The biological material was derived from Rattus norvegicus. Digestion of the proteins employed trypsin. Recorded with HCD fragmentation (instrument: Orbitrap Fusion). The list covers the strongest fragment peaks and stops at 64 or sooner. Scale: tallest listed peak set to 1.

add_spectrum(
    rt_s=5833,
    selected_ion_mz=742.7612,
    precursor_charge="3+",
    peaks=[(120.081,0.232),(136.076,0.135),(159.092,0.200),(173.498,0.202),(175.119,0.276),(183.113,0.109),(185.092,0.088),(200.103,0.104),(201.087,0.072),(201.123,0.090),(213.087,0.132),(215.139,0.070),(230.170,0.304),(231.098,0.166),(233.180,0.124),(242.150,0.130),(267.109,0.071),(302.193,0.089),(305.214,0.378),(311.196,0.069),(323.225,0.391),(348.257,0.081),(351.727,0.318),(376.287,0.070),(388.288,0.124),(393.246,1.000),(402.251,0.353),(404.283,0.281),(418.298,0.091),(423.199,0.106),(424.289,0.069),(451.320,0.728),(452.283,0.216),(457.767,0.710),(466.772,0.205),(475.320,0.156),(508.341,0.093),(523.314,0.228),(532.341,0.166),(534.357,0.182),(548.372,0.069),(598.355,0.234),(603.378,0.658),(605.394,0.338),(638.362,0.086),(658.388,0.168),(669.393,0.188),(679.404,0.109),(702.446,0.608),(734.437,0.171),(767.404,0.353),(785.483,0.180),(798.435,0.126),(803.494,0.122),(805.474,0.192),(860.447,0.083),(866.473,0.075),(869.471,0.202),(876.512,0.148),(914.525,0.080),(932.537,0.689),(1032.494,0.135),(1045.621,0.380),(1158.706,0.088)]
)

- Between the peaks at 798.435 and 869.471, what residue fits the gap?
  With a residue mass of 71.037, alanine (A) matches the gap of 71.036.

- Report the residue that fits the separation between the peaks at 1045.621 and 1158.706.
  The distance between the peaks is 113.085, which fits the residue mass of leucine or isoleucine (L/I), 113.084.

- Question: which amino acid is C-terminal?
  Lysine, symbol K.

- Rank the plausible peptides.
  [+304.2071]-VAGAVTELIQAAEAM[+15.9949]K[+304.2071]
Estimated probability: 0.99

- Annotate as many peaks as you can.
  int(AGA) = 200.103, cleaved tag = 305.214, a1 = 376.287, b1 = 404.283, y1 = 451.320, b2 = 475.320, b3 = 532.341, y2-CH4SO = 534.357, y2 = 598.355, b4 = 603.378, y3-CH4SO = 605.394, y3 = 669.393, b5 = 702.446, y4-CH4SO = 734.437, b6-H2O = 785.483, y4 = 798.435, b6 = 803.494, y5-CH4SO = 805.474, y5 = 869.471, y6-CH4SO = 876.512, b7-H2O = 914.525, b7 = 932.537, b8 = 1045.621, b9 = 1158.706

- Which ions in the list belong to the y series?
  y1, y2, y3, y4 and y5.

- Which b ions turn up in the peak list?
  b1, b2, b3, b4, b5, b6, b7, b8 and b9.

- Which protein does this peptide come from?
  Talin 2 (Tln2, D3ZA84), residues 2279 to 2294; the same sequence is also encoded elsewhere (other genes: 1).

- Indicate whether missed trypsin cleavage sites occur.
  Count: 0.